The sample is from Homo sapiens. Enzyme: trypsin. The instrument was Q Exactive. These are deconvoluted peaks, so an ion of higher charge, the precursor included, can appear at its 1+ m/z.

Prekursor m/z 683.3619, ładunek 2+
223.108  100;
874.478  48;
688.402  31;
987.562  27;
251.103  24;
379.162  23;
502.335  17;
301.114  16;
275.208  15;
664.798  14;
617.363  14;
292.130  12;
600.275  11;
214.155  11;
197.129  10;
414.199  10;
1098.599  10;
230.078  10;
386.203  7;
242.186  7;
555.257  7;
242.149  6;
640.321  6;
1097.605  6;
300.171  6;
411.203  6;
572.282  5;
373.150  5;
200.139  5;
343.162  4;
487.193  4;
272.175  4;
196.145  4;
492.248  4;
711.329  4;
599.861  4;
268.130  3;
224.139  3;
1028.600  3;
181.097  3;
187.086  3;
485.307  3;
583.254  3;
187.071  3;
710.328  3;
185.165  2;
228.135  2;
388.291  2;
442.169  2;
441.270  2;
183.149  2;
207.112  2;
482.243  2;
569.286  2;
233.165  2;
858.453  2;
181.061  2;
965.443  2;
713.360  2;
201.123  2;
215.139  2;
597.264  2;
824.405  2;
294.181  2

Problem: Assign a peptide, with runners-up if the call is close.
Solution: SYQLWADNLKK 99%

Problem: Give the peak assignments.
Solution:
- internal-AD, 187.071
- internal-NL-CO, 200.139
- internal-QL-CO, 214.155
- a2, 223.108
- internal-NL, 228.135
- internal-DN, 230.078
- internal-QL, 242.149
- internal-LK, 242.186
- b2, 251.103
- internal-LW-CO, 272.175
- y2, 275.208
- internal-YQ, 292.130
- internal-LW, 300.171
- internal-ADN, 301.114
- internal-DNL, 343.162
- internal-WAD, 373.150
- b3, 379.162
- y3, 388.291
- internal-ADNL, 414.199
- y4-NH3, 485.307
- internal-WADN, 487.193
- b4, 492.248
- y4, 502.335
- y5, 617.363
- y6, 688.402
- y7, 874.478
- y8, 987.562
- y9-H2O, 1097.605
- y9-NH3, 1098.599

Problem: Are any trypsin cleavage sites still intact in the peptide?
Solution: 1 missed, following K10.

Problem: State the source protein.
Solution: DENN domain-containing protein 1C (DENND1C, Q8IV53), residues 421 to 431.

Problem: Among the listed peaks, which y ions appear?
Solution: y2, y3, y4, y5, y6, y7 and y8.

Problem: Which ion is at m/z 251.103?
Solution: The ion at m/z 251.103 is b2, corresponding to the first 2 residues (SY), charge 1+.